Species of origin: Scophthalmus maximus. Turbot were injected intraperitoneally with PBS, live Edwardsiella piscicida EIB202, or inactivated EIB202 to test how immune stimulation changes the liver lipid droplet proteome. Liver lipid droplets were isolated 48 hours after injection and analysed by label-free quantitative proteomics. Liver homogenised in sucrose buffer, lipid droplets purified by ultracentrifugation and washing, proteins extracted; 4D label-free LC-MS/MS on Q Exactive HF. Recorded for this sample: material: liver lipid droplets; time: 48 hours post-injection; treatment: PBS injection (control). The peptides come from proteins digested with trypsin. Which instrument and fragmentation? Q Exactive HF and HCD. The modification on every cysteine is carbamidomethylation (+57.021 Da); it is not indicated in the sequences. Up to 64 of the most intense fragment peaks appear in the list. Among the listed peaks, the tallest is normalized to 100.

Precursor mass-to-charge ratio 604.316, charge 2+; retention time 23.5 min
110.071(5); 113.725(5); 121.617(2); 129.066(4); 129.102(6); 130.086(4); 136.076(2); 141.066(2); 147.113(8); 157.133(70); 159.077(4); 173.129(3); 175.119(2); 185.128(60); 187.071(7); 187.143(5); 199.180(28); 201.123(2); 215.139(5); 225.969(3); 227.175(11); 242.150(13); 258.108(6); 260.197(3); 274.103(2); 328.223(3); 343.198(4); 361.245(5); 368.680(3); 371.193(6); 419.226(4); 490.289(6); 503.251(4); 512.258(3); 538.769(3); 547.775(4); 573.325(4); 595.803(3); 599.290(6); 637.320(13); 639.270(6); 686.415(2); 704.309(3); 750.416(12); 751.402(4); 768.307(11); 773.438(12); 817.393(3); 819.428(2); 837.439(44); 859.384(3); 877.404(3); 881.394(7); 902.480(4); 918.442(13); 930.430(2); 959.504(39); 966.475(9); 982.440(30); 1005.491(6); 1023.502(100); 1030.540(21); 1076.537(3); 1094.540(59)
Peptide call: IAGESLM[+15.9949]ETLK
Probability: 99%
Alternatives: -
Mods: oxidation on M7; Elemental formula: C51H90N12O19S; Calculated monoisotopic mass: 1206.6166 Da; Matched intensity: 78%; From protein: 15-hydroxyprostaglandin dehydrogenase [NAD(+)] (zgc:56585, A0A2U9B7U9); Organism: Scophthalmus maximus; Neutral mass: 1206.617 Da; Residues whose order the peaks leave open: none
Ion assignments: internal-AG (129.066), y1-H2O+ (129.102), y1-NH3+ (130.086), y1+ (147.113), a2+ (157.133), internal-GE-CO (159.077), internal-SL-CO (173.129), b2+ (185.128), internal-GE (187.071), internal-TL-CO (187.143), internal-SL (201.123), internal-TL (215.139), b3+ (242.150), internal-AGE (258.108), y2+ (260.197), internal-GES (274.103), a4+ (343.198), y3+ (361.245), b4+ (371.193), y7++ (419.226), y4+ (490.289), y9-H2O++ (503.251), y9++ (512.258), y10-H2O++ (538.769), y10++ (547.775), y5-CH4SO+ (573.325), precursor-NH3++ (595.803), y5+ (637.320), y6+ (750.416), y7-CH4SO+ (773.438), y7-H2O+ (819.428), y7+ (837.439), y8-CH4SO+ (902.480), b9-H2O+ (930.430), y9-CH4SO+ (959.504), y8+ (966.475), y9-H2O+ (1005.491), y9+ (1023.502), y10-CH4SO+ (1030.540), y10-H2O+ (1076.537), y10+ (1094.540)
Further peaks fit a co-eluting peptide: LITLEDEM[+15.9949]TK (2+, m/z 604.81): b2+ (227.175), b3+ (328.223), y5+ (639.270), y6+ (768.307), y7+ (881.394), y8+ (982.440)